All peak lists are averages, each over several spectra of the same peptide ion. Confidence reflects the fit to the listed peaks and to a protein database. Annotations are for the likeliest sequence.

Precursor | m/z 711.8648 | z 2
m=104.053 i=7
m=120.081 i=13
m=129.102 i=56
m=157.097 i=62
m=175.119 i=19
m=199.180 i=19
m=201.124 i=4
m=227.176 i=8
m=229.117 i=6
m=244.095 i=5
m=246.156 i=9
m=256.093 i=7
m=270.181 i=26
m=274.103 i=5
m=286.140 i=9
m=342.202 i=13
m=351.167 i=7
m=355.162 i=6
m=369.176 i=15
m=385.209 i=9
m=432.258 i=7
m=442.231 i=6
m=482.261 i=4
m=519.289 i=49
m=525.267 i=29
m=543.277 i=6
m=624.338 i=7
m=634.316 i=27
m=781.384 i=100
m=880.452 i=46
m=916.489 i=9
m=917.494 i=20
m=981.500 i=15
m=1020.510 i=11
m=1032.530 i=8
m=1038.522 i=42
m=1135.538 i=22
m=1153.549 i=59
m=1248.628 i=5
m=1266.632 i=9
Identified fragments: 175.119 (y1); 246.156 (y2); 432.258 (y4); 519.289 (y5); 634.316 (y6); 781.384 (y7); 880.452 (y8); 981.500 (y9); 1038.522 (y10); 1153.549 (y11); 1266.632 (y12); 157.097 (b1); 270.181 (b2); 385.209 (b3); 442.231 (b4); 543.277 (b5); 1020.510 (y10-H2O); 1135.538 (y11-H2O); 525.267 (b5-H2O); 624.338 (b6-H2O); 129.102 (a1); 201.124 (internal-TV); 229.117 (internal-ID); 256.093 (internal-DGT-H2O); 274.103 (internal-DGT); 286.140 (internal-IDG); 120.081 (immonium F)
Matches: {"[Carbamyl]-LIDGTVFDSSVAR": "secure, 99%"}
Mods: carbamylation on the N-terminus
Elemental formula: C61H99N17O22
Theoretical neutral mass: 1421.7151 Da
Bond coverage: 11 of 12
Protein match: FKBP-type 22 kDa peptidyl-prolyl cis-trans isomerase (fklB, P0A9L3)
Protein's organism: Escherichia coli
Residues whose order the peaks leave open: S10-V11

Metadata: The biological material was derived from Escherichia coli. Fragmentation: HCD.